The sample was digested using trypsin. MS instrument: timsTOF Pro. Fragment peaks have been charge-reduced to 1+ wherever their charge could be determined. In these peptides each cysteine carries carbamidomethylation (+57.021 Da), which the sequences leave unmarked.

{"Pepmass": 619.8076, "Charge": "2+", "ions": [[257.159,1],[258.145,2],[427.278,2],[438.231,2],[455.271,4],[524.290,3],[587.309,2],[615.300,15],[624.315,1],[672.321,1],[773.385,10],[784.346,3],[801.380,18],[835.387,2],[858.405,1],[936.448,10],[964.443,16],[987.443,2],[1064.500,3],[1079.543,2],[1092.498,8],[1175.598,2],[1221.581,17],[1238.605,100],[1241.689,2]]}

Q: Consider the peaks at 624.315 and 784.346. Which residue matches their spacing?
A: They sit 160.031 apart, and that matches cysteine (C) with carbamidomethylation (residue mass 160.031).

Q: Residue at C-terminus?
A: Residue: lysine (K).

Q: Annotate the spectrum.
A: 257.159 = y2-H2O; 258.145 = y2-NH3; 427.278 = a4; 438.231 = y3; 455.271 = b4; 587.309 = a5; 615.300 = b5; 624.315 = y4; 773.385 = a6; 784.346 = y5; 801.380 = b6; 936.448 = a7; 964.443 = b7; 1064.500 = a8; 1092.498 = b8; 1238.605 = precursor

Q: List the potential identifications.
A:
#1 RGQICWYQK (confidence 99%)

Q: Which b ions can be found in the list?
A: b4, b5, b6, b7 and b8.

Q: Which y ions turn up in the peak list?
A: y3, y4 and y5.